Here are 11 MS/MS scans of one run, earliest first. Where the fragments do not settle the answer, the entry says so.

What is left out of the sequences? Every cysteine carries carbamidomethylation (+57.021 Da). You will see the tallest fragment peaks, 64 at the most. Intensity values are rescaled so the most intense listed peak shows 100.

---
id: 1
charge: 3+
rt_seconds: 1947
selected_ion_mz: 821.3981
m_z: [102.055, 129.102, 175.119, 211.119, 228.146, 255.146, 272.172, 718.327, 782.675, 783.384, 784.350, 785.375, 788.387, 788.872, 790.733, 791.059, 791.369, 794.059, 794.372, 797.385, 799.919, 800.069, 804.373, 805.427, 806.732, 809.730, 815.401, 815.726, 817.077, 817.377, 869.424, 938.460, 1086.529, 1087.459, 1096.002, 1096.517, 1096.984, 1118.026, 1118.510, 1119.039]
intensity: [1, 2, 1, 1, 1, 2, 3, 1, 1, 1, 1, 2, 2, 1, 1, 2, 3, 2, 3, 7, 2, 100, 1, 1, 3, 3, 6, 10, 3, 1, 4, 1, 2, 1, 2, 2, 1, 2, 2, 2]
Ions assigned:
y1 +R: 175.119
y2 +P: 272.172
y9: 869.424
y19^2: 938.460
y23^2: 1118.026
b2 +AR: 228.146
b16^2: 797.385
y2-NH3: 255.146
b2-NH3: 211.119
b16-NH3^2: 788.872
prec-CH4SO^3: 800.069
prec-H2O^3: 815.401
prec-NH3^3: 815.726
Candidates, best first:
  ARGSSQSQSSTSTATRPGPAGM(ox)APR 60%
  something else 40%

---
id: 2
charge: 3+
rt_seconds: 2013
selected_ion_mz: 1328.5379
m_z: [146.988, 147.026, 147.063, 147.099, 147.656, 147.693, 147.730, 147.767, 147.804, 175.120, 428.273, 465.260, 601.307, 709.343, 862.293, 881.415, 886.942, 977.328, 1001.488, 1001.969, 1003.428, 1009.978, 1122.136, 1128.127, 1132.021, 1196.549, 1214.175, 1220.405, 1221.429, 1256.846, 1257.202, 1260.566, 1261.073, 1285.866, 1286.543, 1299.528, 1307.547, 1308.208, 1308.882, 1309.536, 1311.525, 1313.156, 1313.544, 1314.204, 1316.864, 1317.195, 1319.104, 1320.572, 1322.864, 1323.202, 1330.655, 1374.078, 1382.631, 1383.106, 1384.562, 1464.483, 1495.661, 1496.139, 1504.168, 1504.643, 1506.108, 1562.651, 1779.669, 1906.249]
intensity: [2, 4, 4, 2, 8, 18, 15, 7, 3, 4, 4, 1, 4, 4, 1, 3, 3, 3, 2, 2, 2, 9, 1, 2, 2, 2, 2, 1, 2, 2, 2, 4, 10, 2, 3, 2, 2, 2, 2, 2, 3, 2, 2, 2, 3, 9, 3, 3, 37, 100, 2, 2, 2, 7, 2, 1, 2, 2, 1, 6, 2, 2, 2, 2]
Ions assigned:
y1 +R: 175.120
y3 +PR: 428.273
y10^2: 601.307
y11 +E: 1330.655
y12^2 +S: 709.343
y15^2 +SQE: 881.415
y17^2 +KE: 1009.978
y21^2: 1260.566
y25^2: 1504.168
b7: 862.293
b8 +D: 977.328
b10 +QD: 1220.405
b12 +ED: 1464.483
y23-NH3^2: 1374.078
prec-NH3^3: 1322.864
y21^2 isotope: 1261.073
prec-NH3^3 isotope: 1323.202
Candidates, best first:
  ESEEEEEDQDEDEEQDKESQESEGSESQREPRR 90%
Matched intensity: 55%

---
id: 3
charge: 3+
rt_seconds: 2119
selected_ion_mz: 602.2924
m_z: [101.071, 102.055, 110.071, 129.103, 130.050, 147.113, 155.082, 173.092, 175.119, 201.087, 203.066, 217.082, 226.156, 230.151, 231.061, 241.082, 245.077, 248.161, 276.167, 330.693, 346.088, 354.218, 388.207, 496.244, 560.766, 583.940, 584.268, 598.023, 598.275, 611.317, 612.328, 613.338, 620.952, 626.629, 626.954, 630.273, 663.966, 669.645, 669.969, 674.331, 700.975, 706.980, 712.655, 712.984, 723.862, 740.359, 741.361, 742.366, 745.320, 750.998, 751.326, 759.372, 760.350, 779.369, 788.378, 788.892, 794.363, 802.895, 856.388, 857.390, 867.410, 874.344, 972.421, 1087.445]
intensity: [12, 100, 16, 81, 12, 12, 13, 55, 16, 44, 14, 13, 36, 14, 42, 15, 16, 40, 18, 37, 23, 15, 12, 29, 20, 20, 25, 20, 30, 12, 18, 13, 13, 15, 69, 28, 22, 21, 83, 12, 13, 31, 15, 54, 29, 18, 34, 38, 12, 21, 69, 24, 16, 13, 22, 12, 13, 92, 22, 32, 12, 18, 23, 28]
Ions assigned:
y1 +K: 147.113
y2 +T: 248.161
y6: 760.350
y12^2: 723.862
y13^2 +A: 759.372
y14^2 +S: 802.895
y15^2 +E: 867.410
b2 +AE: 201.087
b8: 788.378
b14^2: 779.369
y1-H2O: 129.103
y2-H2O: 230.151
a2: 173.092
Imm-E: 102.055
Candidates, best first:
  AESAAEKTKEYAYDTK 99%
Matched intensity: 31%

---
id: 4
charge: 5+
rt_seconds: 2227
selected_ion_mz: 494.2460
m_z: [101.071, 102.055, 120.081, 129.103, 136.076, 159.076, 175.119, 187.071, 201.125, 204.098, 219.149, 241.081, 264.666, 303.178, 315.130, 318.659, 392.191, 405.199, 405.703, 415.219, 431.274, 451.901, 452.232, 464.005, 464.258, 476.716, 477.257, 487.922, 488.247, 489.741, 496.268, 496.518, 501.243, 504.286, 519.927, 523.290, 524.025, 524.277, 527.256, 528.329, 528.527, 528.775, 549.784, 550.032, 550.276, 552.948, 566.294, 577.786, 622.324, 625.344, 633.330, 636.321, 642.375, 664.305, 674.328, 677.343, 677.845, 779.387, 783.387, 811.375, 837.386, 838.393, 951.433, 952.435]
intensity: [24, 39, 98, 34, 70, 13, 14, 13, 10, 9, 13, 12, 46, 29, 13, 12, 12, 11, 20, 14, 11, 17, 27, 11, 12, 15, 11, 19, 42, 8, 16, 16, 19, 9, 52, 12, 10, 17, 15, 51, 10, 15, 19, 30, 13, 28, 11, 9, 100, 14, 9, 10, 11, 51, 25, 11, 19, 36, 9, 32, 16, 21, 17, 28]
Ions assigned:
y1 +R: 175.119
y5: 504.286
y6 +E: 633.330
y11^2: 622.324
y11^3: 415.219
y14^2 +DAQ: 779.387
y14^3: 519.927
y15^3 +V: 552.948
b4: 501.243
b5 +Y: 664.305
b6 +F: 811.375
y12-H2O^2: 677.343
y12-NH3^2: 677.845
a1: 101.071
internal-DA-CO: 159.076
internal-DA: 187.071
internal-DAQ: 315.130
Imm-E: 102.055
Imm-F: 120.081
Imm-Y: 136.076
Candidates, best first:
  QRESYFVDAQPQQKEEGSKGR 90%
Matched intensity: 46%

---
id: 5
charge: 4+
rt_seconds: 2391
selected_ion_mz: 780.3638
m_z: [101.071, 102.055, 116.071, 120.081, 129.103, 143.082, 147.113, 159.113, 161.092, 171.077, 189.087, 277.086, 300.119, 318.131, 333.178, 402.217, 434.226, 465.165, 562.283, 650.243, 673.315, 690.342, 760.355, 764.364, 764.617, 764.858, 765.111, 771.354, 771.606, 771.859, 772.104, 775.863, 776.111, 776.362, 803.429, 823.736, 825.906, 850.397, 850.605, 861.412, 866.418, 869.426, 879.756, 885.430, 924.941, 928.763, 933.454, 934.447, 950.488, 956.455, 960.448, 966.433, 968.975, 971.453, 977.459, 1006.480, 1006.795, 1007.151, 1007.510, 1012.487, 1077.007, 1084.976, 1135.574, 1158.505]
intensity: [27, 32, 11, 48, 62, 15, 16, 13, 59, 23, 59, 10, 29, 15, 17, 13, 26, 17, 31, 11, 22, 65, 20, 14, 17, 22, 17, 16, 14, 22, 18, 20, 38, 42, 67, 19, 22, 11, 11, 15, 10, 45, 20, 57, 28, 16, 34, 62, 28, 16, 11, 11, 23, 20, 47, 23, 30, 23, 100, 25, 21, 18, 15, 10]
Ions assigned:
y1 +K: 147.113
y3 +GE: 333.178
y4 +T: 434.226
y5 +Q: 562.283
y6 +Q: 690.342
y7 +L: 803.429
y7^2: 402.217
y8 +F: 950.488
y9 +G: 1007.510
y10 +Q: 1135.574
y15^2: 825.906
y16^2 +S: 869.426
y17^2 +Q: 933.454
y18^2 +A: 968.975
y19^2 +S: 1012.487
y20^2 +E: 1077.007
y23^3 +STK: 823.736
y24^3 +Q: 866.418
y25^3 +G: 885.430
y26^3 +M(ox): 934.447
y27^3 +E: 977.459
b2 +TS: 189.087
b3 +E: 318.131
b4 +M(ox): 465.165
b6 +GQ: 650.243
b9 +STK: 966.433
b21^2: 1084.976
b22^2 +F: 1158.505
y1-H2O: 129.103
y6-NH3: 673.315
y17-NH3^2: 924.941
y18-NH3^2: 960.448
b2-H2O: 171.077
b3-H2O: 300.119
a2: 161.092
prec-CH4SO^4: 764.364
prec-H2O^4: 775.863
prec-NH3^4: 776.111
internal-EM(ox): 277.086
Imm-Q: 101.071
Imm-E: 102.055
Imm-F: 120.081
prec-CH4SO^4 isotope: 764.617
prec-NH3^4 isotope: 776.362
Candidates, best first:
  TSEM(ox)GQSTKESAQSGKDNTQGFLQQTGEK 99%
Matched intensity: 80%

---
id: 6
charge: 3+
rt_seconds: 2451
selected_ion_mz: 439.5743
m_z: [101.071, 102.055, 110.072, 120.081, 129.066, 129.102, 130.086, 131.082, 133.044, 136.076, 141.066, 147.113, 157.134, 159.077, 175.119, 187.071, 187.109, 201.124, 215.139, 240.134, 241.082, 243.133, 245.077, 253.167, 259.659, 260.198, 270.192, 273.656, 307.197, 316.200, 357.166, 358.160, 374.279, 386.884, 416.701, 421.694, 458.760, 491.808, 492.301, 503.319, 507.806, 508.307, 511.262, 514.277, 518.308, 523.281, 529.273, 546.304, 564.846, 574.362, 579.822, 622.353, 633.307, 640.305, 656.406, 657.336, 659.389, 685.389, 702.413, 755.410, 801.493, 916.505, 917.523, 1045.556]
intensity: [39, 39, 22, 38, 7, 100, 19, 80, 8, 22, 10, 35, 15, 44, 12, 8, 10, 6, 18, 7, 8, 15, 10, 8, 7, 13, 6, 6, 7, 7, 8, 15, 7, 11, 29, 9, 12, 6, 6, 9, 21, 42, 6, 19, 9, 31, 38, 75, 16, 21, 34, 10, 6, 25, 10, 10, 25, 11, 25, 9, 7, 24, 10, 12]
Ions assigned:
y1 +K: 147.113
y3 +KV: 374.279
y4 +E: 503.319
y5 +A: 574.362
y6 +Q: 702.413
y8 +DV: 916.505
y8^2: 458.760
y9 +E: 1045.556
y9^2: 523.281
y10^2 +I: 579.822
y10^3: 386.884
b2 +SA: 159.077
y1-H2O: 129.102
y1-NH3: 130.086
y6-NH3: 685.389
y9-H2O^2: 514.277
b2-H2O: 141.066
a2: 131.082
internal-IED: 358.160
Imm-Q: 101.071
Imm-E: 102.055
Candidates, best first:
  SAIEDVQAEKVK 99%
Matched intensity: 48%

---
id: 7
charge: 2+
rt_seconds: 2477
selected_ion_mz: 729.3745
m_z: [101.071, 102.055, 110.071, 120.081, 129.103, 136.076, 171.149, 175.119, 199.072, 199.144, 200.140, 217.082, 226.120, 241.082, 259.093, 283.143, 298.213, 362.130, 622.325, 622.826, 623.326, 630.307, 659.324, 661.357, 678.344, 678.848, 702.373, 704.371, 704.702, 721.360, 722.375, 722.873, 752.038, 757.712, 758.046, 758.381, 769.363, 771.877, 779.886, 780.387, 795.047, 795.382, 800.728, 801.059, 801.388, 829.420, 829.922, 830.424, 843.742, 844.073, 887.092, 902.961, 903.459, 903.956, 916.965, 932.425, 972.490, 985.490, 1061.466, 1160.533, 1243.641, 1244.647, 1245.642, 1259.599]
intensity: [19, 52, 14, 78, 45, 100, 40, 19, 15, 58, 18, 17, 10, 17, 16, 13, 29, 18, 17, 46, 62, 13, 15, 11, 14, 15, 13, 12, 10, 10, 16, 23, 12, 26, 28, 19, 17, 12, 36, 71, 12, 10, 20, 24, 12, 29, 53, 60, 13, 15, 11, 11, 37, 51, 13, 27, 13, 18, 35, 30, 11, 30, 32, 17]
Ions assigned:
y7: 769.363
y8 +Y: 932.425
y9 +E: 1061.466
y10 +V: 1160.533
y11 +V: 1259.599
y11^2: 630.307
b2 +VV: 199.144
b3 +V: 298.213
y1-H2O: 129.103
a2: 171.149
Imm-Q: 101.071
Imm-E: 102.055
Imm-H: 110.071
Imm-Y: 136.076
Candidates, best first:
  VVVVEYDQGGHQK 90%
Matched intensity: 30%

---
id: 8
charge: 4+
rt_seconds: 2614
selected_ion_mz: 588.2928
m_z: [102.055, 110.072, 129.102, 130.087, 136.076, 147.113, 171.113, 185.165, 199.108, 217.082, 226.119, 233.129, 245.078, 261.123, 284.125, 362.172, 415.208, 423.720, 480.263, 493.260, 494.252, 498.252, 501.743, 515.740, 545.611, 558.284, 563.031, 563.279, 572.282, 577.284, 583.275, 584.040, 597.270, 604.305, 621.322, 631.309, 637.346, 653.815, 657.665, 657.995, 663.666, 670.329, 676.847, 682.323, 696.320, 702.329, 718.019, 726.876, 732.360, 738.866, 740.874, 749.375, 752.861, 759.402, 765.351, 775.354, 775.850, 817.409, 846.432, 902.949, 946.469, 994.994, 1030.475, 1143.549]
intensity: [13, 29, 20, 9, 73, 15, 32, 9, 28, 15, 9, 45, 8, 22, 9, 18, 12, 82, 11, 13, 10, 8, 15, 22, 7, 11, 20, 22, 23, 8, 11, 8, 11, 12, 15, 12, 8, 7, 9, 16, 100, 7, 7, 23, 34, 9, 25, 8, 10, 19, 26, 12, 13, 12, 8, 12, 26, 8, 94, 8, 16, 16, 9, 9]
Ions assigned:
y1 +K: 147.113
y5: 493.260
y6 +Q: 621.322
y7 +Q: 749.375
y8 +P: 846.432
y8^2: 423.720
y9^2 +L: 480.263
y12^2 +DQH: 670.329
y13^2 +H: 738.866
y16^2 +TNI: 902.949
y17^2 +S: 946.469
y17^3: 631.309
y18^2 +P: 994.994
y18^3: 663.666
y19^3 +Y: 718.019
y20^4 +P: 563.031
b2 +TP: 199.108
b3 +Y: 362.172
b12^2: 696.320
b13^2 +L: 752.861
b15^3 +PQ: 577.284
y1-H2O: 129.102
y1-NH3: 130.087
y7-NH3: 732.360
y8-NH3^2: 415.208
a2: 171.113
prec-NH3^4: 584.040
internal-PQ: 226.119
internal-PY-CO: 233.129
internal-PY: 261.123
Imm-H: 110.072
Imm-Y: 136.076
y20^4 isotope: 563.279
Candidates, best first:
  TPYPSTNIHDQHLPQQSSATK 99%
Matched intensity: 69%

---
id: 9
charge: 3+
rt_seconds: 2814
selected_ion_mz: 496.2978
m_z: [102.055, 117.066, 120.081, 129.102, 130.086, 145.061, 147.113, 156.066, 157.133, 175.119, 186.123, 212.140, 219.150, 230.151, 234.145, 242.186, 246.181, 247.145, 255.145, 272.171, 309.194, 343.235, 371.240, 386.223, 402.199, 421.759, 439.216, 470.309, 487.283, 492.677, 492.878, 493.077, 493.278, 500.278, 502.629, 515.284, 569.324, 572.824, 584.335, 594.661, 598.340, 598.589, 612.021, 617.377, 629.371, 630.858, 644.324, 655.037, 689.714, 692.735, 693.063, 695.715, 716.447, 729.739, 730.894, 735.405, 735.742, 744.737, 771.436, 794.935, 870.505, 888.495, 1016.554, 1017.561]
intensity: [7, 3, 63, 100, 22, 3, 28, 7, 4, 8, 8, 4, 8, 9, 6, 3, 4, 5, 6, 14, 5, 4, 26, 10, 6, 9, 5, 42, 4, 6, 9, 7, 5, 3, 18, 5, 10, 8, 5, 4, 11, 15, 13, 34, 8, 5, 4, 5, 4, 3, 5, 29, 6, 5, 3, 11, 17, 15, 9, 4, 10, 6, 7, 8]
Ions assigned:
y1 +R: 175.119
y2 +P: 272.171
y3 +V: 371.240
y3^2: 186.123
y4 +V: 470.309
y5 +F: 617.377
y5^2: 309.194
y6 +V: 716.447
y8 +GD: 888.495
y9 +Q: 1016.554
y10^2 +K: 572.824
y11^2 +I: 629.371
b2 +TK: 230.151
b3 +I: 343.235
b7: 771.436
b7^2: 386.223
b8 +V: 870.505
y2-NH3: 255.145
b2-H2O: 212.140
internal-VF-CO: 219.150
internal-KI: 242.186
internal-VF: 247.145
Imm-F: 120.081
y9 isotope: 1017.561
Candidates, best first:
  TKIKQGDVFVVPR 99%
Matched intensity: 42%

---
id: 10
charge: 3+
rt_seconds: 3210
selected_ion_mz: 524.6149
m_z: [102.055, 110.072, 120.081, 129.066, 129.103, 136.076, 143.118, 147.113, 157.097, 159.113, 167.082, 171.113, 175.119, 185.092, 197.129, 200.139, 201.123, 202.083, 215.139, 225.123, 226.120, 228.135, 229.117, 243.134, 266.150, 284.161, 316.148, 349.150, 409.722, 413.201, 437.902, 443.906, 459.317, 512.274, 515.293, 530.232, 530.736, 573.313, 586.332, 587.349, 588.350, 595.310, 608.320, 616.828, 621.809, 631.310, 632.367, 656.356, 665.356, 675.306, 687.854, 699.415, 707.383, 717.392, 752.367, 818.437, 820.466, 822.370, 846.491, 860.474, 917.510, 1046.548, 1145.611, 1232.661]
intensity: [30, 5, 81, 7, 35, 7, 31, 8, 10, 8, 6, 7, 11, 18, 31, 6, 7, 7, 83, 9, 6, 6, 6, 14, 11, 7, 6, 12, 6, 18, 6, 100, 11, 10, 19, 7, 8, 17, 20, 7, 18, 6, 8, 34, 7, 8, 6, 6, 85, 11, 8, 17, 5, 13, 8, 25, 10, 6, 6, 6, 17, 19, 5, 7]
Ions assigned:
y1 +K: 147.113
y5: 588.350
y6 +E: 717.392
y7 +T: 818.437
y7^2: 409.722
y8 +V: 917.510
y9 +E: 1046.548
y10 +V: 1145.611
y10^2: 573.313
y11 +S: 1232.661
y11^2: 616.828
y12^2 +P: 665.356
y12^3: 443.906
b2 +EL: 243.134
y1-H2O: 129.103
y11-NH3^2: 608.320
y12-H2O^2: 656.356
b2-H2O: 225.123
a1: 102.055
a2: 215.139
internal-PSV-H2O: 266.150
internal-PSV: 284.161
internal-SVE: 316.148
internal-PSVE: 413.201
internal-PSVEV: 512.274
Candidates, best first:
  ELPSVEVTEEGVRK 99%
Matched intensity: 57%

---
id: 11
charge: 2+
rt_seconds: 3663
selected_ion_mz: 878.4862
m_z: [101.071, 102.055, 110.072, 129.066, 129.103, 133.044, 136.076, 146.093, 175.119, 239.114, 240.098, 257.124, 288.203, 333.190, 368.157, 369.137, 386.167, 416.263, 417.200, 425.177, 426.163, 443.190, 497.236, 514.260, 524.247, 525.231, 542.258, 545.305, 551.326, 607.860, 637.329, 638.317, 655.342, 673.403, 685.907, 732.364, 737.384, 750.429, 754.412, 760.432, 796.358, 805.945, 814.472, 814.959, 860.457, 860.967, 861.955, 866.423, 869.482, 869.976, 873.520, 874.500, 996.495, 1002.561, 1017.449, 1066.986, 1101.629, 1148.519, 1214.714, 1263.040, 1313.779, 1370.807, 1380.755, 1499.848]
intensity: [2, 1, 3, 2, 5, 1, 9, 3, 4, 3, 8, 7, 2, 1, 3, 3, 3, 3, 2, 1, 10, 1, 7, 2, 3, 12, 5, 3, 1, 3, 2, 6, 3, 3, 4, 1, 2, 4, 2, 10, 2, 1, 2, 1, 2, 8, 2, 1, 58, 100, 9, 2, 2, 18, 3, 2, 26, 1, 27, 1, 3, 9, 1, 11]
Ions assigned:
y1 +R: 175.119
y2 +I: 288.203
y3 +Q: 416.263
y4 +E: 545.305
y5 +K: 673.403
y6 +S: 760.432
y7 +L: 873.520
y8 +E: 1002.561
y9 +V: 1101.629
y10 +I: 1214.714
y10^2: 607.860
y11 +V: 1313.779
y12 +G: 1370.807
y12^2: 685.907
y13 +E: 1499.848
y13^2: 750.429
b2 +QQ: 257.124
b3 +E: 386.167
b4 +G: 443.190
b5 +V: 542.258
b6 +I: 655.342
b7 +V: 754.412
y14-NH3^2: 805.945
b2-H2O: 239.114
b2-NH3: 240.098
b3-H2O: 368.157
b4-H2O: 425.177
b4-NH3: 426.163
b5-H2O: 524.247
b5-NH3: 525.231
b6-H2O: 637.329
b6-NH3: 638.317
b7-NH3: 737.384
b8-NH3: 866.423
a1: 101.071
a5: 514.260
prec-H2O^2: 869.482
prec-NH3^2: 869.976
Imm-E: 102.055
Candidates, best first:
  QQEGVIVELSKEQIR 50%
  QQEGVIVEISKEQIR 50%
Mass alone cannot separate the I and L versions.

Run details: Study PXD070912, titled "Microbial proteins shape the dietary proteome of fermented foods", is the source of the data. Sample details: material: tempeh; extract: SDS lysate, S-Trap tryptic peptides. The proteins had been digested by trypsin. Acquisition: HCD on Orbitrap Exploris 480.